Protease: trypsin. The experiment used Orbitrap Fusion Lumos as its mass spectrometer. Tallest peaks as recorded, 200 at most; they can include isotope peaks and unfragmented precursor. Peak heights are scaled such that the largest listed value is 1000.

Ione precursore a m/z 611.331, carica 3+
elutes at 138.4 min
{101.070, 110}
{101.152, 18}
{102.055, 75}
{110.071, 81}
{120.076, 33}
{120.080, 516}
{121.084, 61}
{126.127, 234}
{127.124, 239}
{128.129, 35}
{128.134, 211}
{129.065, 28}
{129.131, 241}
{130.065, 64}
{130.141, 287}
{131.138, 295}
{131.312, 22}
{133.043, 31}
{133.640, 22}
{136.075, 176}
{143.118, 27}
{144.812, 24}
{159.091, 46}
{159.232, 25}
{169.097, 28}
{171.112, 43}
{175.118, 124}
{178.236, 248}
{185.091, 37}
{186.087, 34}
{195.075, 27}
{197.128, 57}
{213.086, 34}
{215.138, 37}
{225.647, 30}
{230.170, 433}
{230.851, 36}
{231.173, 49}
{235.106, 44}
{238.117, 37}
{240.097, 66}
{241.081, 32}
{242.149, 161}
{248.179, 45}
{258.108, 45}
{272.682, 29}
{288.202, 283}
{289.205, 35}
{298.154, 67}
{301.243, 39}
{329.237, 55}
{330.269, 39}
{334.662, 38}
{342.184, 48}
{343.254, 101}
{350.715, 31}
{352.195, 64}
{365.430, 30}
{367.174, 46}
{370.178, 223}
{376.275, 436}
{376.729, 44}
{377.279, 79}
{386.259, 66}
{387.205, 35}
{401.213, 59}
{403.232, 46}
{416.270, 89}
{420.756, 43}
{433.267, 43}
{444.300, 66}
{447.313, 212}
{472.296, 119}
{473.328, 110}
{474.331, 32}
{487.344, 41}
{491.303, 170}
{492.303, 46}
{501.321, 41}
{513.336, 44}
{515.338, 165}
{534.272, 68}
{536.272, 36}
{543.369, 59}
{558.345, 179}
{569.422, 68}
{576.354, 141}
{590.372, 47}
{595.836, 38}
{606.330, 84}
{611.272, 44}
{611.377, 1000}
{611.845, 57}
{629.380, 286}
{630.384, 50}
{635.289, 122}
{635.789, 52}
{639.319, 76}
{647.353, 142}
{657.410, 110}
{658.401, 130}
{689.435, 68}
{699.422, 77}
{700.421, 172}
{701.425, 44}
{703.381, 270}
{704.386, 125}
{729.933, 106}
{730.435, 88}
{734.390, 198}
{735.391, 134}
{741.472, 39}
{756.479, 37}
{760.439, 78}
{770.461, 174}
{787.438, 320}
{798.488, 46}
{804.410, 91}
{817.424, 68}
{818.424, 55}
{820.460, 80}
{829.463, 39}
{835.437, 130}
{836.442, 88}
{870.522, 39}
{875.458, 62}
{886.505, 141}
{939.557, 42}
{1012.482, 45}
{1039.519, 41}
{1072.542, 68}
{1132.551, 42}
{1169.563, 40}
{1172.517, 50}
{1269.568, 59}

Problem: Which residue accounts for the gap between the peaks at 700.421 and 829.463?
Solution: Spacing 129.042 -> glutamate (E), residue mass 129.043.

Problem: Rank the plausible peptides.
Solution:
1) (tmt)-LSQAAEQDLIMDLR - 99%

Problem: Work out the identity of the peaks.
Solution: 230.170 -> intact tag, 131.138 -> reporter, 130.141 -> reporter, 629.380 -> b(4), 288.202 -> y(2), 129.131 -> reporter, 127.124 -> reporter, 126.127 -> reporter, 128.134 -> reporter, 558.345 -> b(3), 700.421 -> b(5), 647.353 -> y(5), 175.118 -> y(1), 101.070 -> imm Q, 343.254 -> b(1), 760.439 -> y(6), 102.055 -> imm E, 1072.542 -> b(8), 534.272 -> y(4), 875.458 -> y(7), 630.384 -> b(4)+i, 231.173 -> intact tag+i, 403.232 -> y(3), 701.425 -> b(5)+i, 1132.551 -> y(9), 829.463 -> b(6), 128.129 -> reporter, 289.205 -> y(2)+i

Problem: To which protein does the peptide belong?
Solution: Histone deacetylase domain-containing protein (HDAC6, A0ABI7WAT4), residues 60 to 73.

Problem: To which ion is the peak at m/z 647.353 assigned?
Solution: The annotation at m/z 647.353 is y(5), which stands for the last 5 residues (IMDLR), charge 1+.

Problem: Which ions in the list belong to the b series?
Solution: b1, b3, b4, b5, b6 and b8.